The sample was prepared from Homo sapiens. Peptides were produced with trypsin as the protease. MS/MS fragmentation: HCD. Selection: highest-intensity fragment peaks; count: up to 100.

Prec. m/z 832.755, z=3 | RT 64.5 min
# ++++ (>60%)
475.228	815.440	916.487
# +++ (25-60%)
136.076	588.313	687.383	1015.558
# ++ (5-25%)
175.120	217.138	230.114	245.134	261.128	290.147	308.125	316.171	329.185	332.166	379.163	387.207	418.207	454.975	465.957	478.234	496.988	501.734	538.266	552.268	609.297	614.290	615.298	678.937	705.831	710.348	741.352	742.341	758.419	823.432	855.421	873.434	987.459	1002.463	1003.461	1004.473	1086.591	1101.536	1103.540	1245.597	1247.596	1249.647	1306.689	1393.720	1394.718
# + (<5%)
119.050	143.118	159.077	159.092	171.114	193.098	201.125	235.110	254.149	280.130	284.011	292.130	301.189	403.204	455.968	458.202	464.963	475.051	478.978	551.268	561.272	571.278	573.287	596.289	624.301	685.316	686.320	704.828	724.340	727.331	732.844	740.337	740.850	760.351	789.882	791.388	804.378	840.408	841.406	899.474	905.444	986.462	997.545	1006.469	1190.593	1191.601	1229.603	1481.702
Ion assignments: 175.120 y1, 290.147 y2, 418.207 y3, 475.228 y4, 588.313 y5, 687.383 y6, 758.419 y7, 815.440 y8, 916.487 y9, 1015.558 y10, 1086.591 y11, 1249.647 y12, 1306.689 y13, 1393.720 y14, 261.128 b2, 332.166 b3, 403.204 b4, 760.351 b7, 873.434 b8, 1004.473 b9, 1103.540 b10, 1247.596 b12, 1481.702 b14, 458.202 y4-NH3, 997.545 y10-H2O, 571.278 b5-H2O, 685.316 b6-H2O, 742.341 b7-H2O, 855.421 b8-H2O, 986.462 b9-H2O, 143.118 GL-CO internal, 159.077 TG internal, 171.114 GL internal, 201.125 VT internal, 217.138 LM-CO internal, 230.114 TGA internal, 235.110 YA internal, 245.134 LM internal, 292.130 GYA internal, 308.125 SGY internal, 329.185 AVTG internal, 379.163 SGYA internal, 136.076 immonium Y, 159.092 immonium W, 1394.718 y14 isotope
Interpretation: M(ox)LAAWNGLMVSGYAVTGAVLGQDR (0.99)
PTMs: oxidation on M1
Chemical formula: C109H174N30O33S2
Bonds covered: 20 of 23
Protein: Spermatogenesis-associated protein 20 (SPATA20, Q8TB22)
Location: 504-527
Precursor neutral mass: 2495.243 Da
Stretches of unproven order: M1-L2, W5-G7